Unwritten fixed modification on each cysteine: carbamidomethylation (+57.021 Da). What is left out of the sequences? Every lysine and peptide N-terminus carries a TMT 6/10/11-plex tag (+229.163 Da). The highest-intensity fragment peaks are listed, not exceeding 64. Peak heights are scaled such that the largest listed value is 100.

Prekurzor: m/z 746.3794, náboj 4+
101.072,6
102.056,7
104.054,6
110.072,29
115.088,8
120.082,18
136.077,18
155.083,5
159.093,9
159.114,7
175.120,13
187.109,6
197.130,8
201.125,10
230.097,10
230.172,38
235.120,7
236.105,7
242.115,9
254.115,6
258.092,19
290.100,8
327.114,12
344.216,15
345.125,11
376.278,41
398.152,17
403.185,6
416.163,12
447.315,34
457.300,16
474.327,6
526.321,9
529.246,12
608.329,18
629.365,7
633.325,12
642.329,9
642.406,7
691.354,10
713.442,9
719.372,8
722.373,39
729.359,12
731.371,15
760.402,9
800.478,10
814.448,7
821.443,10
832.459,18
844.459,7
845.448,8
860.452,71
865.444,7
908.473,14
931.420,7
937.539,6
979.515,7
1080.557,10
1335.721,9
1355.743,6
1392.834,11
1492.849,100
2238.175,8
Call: unassigned
Measured neutral mass: 2981.488 Da

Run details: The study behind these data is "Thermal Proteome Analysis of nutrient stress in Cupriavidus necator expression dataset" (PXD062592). Species: Cupriavidus necator H16. Recorded for this sample: strain: H16; material: cells. The digesting enzyme was trypsin. Spectra from Q Exactive. Fragment peaks have been charge-reduced to 1+ wherever their charge could be determined.